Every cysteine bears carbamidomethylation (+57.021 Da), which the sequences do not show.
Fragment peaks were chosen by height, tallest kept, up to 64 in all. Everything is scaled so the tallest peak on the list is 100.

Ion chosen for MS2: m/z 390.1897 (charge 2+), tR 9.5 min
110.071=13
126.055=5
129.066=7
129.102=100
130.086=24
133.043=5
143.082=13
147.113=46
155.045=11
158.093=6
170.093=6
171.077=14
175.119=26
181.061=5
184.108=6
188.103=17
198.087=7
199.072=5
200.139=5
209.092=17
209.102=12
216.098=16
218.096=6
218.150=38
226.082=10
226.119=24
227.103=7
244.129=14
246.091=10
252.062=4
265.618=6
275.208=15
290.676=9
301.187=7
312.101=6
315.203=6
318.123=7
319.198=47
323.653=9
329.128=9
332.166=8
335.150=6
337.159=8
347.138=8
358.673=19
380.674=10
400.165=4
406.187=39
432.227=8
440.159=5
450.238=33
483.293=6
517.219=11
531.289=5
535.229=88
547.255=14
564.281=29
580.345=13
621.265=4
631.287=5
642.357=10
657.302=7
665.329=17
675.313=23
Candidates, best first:
  NTNMTAK	0.99
Mods: none; Calculated monoisotopic mass: 778.3643 Da; Cleavages seen: 6 of 6; Organism: Homo sapiens; Neutral mass: 778.365 Da; Order taken from the database: none
Assigned peaks:
m/z 129.102: y1-H2O
m/z 319.198: y3
m/z 147.113: y1
m/z 218.150: y2
m/z 450.238: y4
m/z 564.281: y5
m/z 130.086: y1-NH3
m/z 188.103: a2
m/z 665.329: y6
m/z 216.098: b2
m/z 547.255: y5-NH3
m/z 329.128: internal TNM-H2O
m/z 347.138: internal TNM
m/z 432.227: y4-H2O
m/z 301.187: y3-H2O
m/z 198.087: b2-H2O
m/z 199.072: b2-NH3
m/z 200.139: y2-H2O

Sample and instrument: Derived from Homo sapiens. Recorded for this sample: clinical group: histologically normal; time: adult; material: urinary bladder; extract: basic reversed-phase peptide fractionation; method: basic reversed-phase fractionation, LTQ Orbitrap Elite; fraction: 09. enzyme=trypsin. Precursor fragmentation: HCD.